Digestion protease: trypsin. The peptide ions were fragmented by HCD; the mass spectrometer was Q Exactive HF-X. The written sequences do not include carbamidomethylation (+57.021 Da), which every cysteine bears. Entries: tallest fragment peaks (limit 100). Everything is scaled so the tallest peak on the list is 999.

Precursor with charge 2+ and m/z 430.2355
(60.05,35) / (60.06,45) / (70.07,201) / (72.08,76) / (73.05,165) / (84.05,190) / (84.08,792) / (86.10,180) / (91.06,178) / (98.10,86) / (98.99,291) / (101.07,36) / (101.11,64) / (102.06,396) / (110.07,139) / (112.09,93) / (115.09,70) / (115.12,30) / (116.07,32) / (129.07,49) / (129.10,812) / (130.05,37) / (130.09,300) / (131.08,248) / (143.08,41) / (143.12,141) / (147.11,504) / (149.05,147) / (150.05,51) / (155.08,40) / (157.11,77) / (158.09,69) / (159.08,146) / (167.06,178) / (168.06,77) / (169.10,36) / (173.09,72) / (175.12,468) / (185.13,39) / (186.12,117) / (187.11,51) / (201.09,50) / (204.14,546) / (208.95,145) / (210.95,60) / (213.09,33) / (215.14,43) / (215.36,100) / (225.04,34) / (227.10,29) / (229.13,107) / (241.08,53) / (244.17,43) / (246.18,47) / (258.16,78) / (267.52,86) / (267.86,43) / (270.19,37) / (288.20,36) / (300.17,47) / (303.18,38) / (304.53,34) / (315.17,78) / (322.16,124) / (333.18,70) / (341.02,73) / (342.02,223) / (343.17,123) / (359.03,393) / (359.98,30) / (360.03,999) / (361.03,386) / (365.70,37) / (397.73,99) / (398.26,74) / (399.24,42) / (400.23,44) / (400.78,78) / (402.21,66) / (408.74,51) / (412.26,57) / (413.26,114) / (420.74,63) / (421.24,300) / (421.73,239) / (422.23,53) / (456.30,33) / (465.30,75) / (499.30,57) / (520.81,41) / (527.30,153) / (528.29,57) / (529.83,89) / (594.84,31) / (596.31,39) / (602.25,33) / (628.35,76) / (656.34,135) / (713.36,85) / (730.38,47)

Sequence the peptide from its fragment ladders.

From precursor m/z 430.2355 and charge 2+, the neutral mass comes to 858.456 Da.

y ions: C-terminus first, starting mass water plus a proton (19.018):
y1 147.11: +128.09 = K
y2 204.14: +57.03 = G
y3 333.18: +129.04 = E
From the last y ion up to MH+: 526.28 = an unread stretch

b ladder as read from the N-terminus, with a proton (1.007) as the base:
b2 270.19: +269.18 = maybe L/I + R; order not shown
b3 398.26: +128.07 = Q
b4 527.30: +129.04 = E
b5 656.34: +129.04 = E
b6 713.36: +57.02 = G
Taking water and the last b ion from MH+ leaves 128.09 = K

Partial sequence: [269.18]QEEGK.

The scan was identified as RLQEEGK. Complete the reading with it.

269.18 Da is RL, whose residues add up to 269.185.
Calculated mass 858.456 Da; observed 858.456 Da.

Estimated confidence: 0.98
Fragment annotation: y(1)-H2O 129.10, K-NH3 immonium 84.08, y(2) 204.14, y(1) 147.11, E immonium 102.06, y(1)-NH3 130.09, E-H2O immonium 84.05, L/I immonium 86.10, b(4) 527.30, b(5) 656.34, y(2)-H2O 186.12, R-NH3 immonium 112.09, b(6) 713.36, y(3)-H2O 315.17, a(5) 628.35, b(3) 398.26, y(3) 333.18, K immonium 101.11, a(4) 499.30, y(2)-NH3 187.11, b(2) 270.19, Q immonium 101.07